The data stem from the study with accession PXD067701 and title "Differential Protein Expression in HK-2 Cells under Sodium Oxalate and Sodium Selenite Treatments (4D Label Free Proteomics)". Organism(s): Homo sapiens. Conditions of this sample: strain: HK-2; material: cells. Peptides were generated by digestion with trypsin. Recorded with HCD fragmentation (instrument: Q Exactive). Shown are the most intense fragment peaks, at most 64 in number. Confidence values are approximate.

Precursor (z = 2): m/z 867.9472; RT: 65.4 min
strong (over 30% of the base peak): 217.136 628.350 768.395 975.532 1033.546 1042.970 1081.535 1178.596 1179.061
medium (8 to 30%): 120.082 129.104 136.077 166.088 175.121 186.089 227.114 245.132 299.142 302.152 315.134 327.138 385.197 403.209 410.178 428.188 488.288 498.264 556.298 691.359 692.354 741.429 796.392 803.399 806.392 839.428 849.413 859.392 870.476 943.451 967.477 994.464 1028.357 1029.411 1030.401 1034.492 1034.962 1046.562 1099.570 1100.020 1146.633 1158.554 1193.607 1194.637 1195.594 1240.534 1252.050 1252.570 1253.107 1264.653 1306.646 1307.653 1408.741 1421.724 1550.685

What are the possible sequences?
YYTLLNQAPDMLHR - 99%

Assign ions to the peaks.
136.077: Imm-Y; 175.121: y1; 299.142: a2; 327.138: b2; 410.178: b3-H2O; 428.188: b3; 556.298: y4; 768.395: b6; 839.428: y7; 967.477: b8; 1081.535: y9; 1194.637: y10; 1408.741: y12

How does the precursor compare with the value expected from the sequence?
Calculated m/z 867.9352 implies an error of +13.8 ppm.

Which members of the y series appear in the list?
y1, y4, y7, y9, y10 and y12.

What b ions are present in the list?
b2, b3, b6 and b8.